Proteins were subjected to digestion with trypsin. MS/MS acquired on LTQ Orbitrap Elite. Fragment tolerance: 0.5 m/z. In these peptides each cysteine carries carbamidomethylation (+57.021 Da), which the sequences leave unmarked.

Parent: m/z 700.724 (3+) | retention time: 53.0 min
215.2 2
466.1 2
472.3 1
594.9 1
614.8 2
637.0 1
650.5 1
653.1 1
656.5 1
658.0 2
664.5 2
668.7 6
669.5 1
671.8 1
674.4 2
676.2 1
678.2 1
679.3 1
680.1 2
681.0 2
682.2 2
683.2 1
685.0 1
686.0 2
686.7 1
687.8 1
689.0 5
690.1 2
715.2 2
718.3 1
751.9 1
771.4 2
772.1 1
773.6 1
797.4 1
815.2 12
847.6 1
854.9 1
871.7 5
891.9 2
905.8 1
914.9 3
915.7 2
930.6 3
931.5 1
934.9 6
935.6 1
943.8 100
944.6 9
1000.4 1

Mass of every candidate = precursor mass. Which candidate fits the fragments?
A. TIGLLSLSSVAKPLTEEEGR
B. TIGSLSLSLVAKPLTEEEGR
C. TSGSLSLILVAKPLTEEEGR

Best fit: B

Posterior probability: 99%
Interpreted peaks:
b2 215.2
y13++ 715.2
y15++ 815.2
y16++ 871.7
y17++ 914.9
y8 930.6
y8 M+1 931.5
y18++ 943.8